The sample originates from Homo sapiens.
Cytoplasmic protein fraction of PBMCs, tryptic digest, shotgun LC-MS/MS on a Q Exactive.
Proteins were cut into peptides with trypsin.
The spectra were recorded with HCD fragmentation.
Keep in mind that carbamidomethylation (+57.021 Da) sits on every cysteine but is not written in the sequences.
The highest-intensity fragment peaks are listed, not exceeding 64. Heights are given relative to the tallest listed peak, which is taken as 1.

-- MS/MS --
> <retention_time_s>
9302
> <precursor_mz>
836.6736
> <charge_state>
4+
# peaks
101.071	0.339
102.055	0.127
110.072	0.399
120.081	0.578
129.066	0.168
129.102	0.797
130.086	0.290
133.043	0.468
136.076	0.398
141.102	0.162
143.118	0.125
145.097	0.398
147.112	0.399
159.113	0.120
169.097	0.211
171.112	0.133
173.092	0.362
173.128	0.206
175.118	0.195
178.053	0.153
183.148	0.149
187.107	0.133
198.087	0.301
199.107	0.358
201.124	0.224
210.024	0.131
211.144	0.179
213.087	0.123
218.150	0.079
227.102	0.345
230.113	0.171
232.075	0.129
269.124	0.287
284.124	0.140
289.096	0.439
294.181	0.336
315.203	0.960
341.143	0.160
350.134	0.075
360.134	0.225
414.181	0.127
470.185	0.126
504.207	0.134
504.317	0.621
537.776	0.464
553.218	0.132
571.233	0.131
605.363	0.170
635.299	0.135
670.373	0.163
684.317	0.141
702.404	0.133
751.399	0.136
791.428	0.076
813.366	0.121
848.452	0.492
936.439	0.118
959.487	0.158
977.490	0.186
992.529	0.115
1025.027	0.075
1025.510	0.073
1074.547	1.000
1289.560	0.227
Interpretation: TASDFITKM(ox)DYPKQTQVSVLPEGGETPLFK - fairly high
PTMs: oxidation on M9 | Calculated mass: 3342.6694 Da | Precursor error: -1.2 ppm | Bond coverage: 12 of 29 | From protein: Gelsolin (GSN, P06396) | Position in protein: 361-390 | Protein's organism: Homo sapiens
Fragment annotation:
- immonium Q, 101.071
- immonium E, 102.055
- immonium F, 120.081
- y1-H2O, 129.102
- y1-NH3, 130.086
- immonium Y, 136.076
- a2, 145.097
- y1, 147.112
- internal VS-CO, 159.113
- internal VS-H2O, 169.097
- internal TP-CO, 171.112
- b2, 173.092
- internal LP-CO, 183.148
- internal VS, 187.107
- internal TP, 199.107
- internal LP, 211.144
- internal PE, 227.102
- internal QT, 230.113
- internal PEG, 284.124
- y2, 294.181
- internal PEGG, 341.143
- internal SDF, 350.134
- internal PEGGE, 470.185
- b5-H2O, 504.207
- y4, 504.317
- y10²⁺, 537.776
- internal PEGGET, 571.233
- y5, 605.363
- b6, 635.299
- y7, 791.428
- y8, 848.452
- b16²⁺, 936.439
- y9-H2O, 959.487
- y9, 977.490
- y10, 1074.547
- b11, 1289.560